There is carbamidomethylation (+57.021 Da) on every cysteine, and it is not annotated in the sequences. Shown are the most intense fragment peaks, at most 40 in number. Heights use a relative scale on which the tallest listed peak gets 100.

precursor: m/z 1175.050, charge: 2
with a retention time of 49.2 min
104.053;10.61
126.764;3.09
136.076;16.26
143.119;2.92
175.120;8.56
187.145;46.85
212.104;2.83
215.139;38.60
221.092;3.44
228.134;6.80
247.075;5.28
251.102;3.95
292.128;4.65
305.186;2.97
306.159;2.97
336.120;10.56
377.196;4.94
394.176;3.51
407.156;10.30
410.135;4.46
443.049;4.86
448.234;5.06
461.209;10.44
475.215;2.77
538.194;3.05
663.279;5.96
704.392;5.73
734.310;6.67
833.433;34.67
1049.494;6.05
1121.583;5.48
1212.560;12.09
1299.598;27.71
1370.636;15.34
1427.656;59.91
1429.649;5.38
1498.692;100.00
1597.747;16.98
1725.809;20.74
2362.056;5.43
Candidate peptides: {"TIMDYGAVAGASYTDEQKAAMR": "very high"}
Modified residues: none
Elemental formula: C99H157N27O35S2
Calculated mass: 2348.0777 Da
Cleavages seen: 16 of 21
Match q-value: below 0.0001
Protein match: Flagellar filament outer layer protein (flaA, A0A0B7GZY3)
Order taken from the database: T1-I2, M3-D4, G6-A7, T14-D15, Q17-K18
Assignments: 175.120 [y1]; 306.159 [y2]; 377.196 [y3]; 448.234 [y4]; 704.392 [y6]; 833.433 [y7]; 1049.494 [y9]; 1212.560 [y10]; 1299.598 [y11]; 1370.636 [y12]; 1427.656 [y13]; 1498.692 [y14]; 1597.747 [y15]; 1725.809 [y17]; 215.139 [b2]; 461.209 [b4]; 663.279 [b6-H2O]; 734.310 [b7-H2O]; 187.145 [a2]; 221.092 [int(YG)]; 228.134 [int(GAV)]; 247.075 [int(MD)]; 251.102 [int(SY)]; 292.128 [int(YGA)]; 336.120 [int(DYG)]; 407.156 [int(DYGA)]; 410.135 [int(MDY)]; 104.053 [imm(M)]; 136.076 [imm(Y)]

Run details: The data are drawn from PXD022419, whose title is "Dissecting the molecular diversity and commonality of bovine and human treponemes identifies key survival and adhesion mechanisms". Sample conditions: material: cell pellet. Proteins were digested with trypsin. Mass spectrometer: Q Exactive.